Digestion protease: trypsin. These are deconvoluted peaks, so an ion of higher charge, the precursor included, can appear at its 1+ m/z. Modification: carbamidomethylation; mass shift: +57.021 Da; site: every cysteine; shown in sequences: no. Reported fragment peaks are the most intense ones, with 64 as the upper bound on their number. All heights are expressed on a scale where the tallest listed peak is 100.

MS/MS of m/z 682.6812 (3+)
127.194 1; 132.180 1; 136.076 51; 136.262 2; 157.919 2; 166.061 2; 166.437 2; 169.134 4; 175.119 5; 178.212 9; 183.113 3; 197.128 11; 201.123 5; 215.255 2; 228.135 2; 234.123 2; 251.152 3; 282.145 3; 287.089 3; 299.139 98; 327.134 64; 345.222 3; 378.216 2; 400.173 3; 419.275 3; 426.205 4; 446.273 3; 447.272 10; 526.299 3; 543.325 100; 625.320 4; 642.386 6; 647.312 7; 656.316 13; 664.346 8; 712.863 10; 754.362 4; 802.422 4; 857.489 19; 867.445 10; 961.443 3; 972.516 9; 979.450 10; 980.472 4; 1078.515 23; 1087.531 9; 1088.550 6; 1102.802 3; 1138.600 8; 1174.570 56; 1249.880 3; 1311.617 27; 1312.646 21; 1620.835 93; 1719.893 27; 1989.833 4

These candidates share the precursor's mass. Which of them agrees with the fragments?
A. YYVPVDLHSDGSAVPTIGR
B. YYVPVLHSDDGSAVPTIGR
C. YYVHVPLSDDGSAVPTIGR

Answer: B, YYVPVLHSDDGSAVPTIGR.

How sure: 99%
Fragment ions:
175.119: y1
345.222: y3
446.273: y4
543.325: y5
642.386: y6
857.489: y9
972.516: y10
1087.531: y11
1174.570: y12
1311.617: y13
656.316: y13^2+
712.863: y14^2+
1620.835: y16
1719.893: y17
327.134: b2
426.205: b3
526.299: y5-NH3
647.312: y13-H2O^2+
802.422: y16-NH3^2+
299.139: a2
169.134: internal VP-CO
197.128: internal VP
251.152: internal LH
447.272: internal PVLH
136.076: immonium Y